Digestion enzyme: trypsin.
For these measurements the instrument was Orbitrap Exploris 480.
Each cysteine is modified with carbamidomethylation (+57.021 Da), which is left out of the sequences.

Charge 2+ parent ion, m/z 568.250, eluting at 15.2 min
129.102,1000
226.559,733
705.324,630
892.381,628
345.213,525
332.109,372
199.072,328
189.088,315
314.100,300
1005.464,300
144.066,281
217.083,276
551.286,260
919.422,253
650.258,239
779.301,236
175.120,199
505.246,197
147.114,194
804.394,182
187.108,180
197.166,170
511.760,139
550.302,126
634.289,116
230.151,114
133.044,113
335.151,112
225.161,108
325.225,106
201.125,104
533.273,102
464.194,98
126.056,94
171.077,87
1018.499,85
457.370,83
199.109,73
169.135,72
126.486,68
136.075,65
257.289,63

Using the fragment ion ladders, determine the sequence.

For precursor m/z 568.250 and charge 2+: neutral mass 1134.485 Da.

y series from the C-terminal end, starting value H2O + H+ (19.018):
y1 147.114: +128.096 = K
y3 345.213: +198.099 = maybe P + T; order not shown
y4 505.246: +160.033 = C(+57.02)
y5 634.289: +129.043 = E
y6 705.324: +71.035 = A
y7 804.394: +99.070 = V
y8 919.422: +115.028 = D
Last y ion to MH+: 216.07 = maybe D + T, or E + S; order not shown

b-ion series, N-terminus onward, starting at 1.007 (a proton):
b2 217.083: +216.076 = maybe D + T, or E + S; order not shown
b3 332.109: +115.026 = D

From these steps alone: [216.076]DVAEC[198.099]K.

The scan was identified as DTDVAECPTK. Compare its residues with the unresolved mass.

216.076 Da is DT, whose residues add up to 216.075.
198.099 Da is PT, whose residues add up to 198.100.
Whole peptide: calculated 1134.486 Da, measured 1134.485.

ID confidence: 0.99
Fragment ions:
ion	m/z
y1-H2O	129.10
C(cam) immonium	133.04
y1	147.11
a2	189.09
b2-H2O	199.07
b2	217.08
y2-H2O	230.15
b3-H2O	314.10
b3	332.11
y3	345.21
y4	505.25
y5	634.29
y6	705.32
y7	804.39
y8	919.42